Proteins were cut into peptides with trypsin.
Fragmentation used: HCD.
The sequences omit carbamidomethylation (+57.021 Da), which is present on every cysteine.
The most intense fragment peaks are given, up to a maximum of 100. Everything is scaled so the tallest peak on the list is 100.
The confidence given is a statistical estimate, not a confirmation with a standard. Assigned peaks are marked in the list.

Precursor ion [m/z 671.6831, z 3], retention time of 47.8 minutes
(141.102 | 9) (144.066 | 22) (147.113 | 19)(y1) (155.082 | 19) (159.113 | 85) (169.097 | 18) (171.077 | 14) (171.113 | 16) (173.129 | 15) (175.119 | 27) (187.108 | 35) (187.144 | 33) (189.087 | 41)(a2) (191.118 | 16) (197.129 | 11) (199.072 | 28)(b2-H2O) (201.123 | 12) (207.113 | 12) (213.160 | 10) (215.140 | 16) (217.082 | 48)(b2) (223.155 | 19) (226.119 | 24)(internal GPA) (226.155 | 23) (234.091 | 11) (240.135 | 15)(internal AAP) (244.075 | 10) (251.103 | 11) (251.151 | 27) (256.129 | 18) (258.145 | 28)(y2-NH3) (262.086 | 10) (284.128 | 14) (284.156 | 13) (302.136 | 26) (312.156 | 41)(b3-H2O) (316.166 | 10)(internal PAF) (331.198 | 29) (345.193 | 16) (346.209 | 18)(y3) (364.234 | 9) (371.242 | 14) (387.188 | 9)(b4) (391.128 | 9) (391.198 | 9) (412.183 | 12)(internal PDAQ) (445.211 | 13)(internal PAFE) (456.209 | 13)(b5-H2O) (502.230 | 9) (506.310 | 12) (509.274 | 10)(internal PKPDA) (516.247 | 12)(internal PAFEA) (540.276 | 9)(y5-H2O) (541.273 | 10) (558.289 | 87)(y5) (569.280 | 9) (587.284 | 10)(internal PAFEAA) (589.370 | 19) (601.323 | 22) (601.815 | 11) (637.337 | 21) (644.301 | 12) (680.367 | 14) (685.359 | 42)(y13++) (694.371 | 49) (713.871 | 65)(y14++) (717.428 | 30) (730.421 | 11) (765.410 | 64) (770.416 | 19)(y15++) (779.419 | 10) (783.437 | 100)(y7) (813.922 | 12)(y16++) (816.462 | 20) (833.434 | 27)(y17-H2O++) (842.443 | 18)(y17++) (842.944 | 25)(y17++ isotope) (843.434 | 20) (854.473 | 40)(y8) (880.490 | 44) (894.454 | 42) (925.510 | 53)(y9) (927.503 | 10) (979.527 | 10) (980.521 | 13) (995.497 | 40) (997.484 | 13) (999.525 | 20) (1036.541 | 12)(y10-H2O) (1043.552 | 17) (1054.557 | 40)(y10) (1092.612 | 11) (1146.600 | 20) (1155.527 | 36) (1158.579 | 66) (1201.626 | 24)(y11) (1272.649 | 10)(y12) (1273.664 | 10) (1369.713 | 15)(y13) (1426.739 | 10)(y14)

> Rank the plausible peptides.
DTLGSLGPAFEAAPKPDAQK (prob. 99%)

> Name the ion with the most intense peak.
m/z 783.437, ion y7, the last 7 residues (PKPDAQK), charge 1+.

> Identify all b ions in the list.
b2 and b4.

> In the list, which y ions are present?
y1, y3, y5, y7, y8, y9, y10, y11, y12, y13, y14, y15, y16 and y17.